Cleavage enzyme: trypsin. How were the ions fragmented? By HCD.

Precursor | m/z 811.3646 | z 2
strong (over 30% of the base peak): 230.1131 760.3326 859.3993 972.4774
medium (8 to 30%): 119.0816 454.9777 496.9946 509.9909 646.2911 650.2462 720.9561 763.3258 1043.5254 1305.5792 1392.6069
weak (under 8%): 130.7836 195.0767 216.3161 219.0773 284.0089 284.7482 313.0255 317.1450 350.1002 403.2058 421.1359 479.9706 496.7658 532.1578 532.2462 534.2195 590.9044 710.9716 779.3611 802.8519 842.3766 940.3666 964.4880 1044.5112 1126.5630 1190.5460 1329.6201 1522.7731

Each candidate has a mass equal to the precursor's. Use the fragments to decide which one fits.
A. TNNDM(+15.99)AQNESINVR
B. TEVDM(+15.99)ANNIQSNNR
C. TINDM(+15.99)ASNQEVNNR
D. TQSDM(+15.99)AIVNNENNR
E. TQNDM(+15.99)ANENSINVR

(D)
Matched fragment ions of the b and y series: 0 for A, 1 for B, 1 for C, 14 for D and 2 for E.

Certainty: 0.99
Fragment assignments: y3 +NNR (403.2058); y4 +E (532.2462); y5 +N (646.2911); y6 +N (760.3326); y7 +V (859.3993); y8 +I (972.4774); y9 +A (1043.5254); y10 +M(+15.99) (1190.5460); y11 +D (1305.5792); y12 +S (1392.6069); b2 +TQ (230.1131); b3 +S (317.1450); b6 +DM(+15.99)A (650.2462); b7 +I (763.3258); y7-NH3 (842.3766); y10-CH4SO (1126.5630); parent-CH4SO 2+ (779.3611); parent-NH3 2+ (802.8519); internal M(+15.99)A (219.0773); internal SDM(+15.99) (350.1002); internal SDM(+15.99)A (421.1359)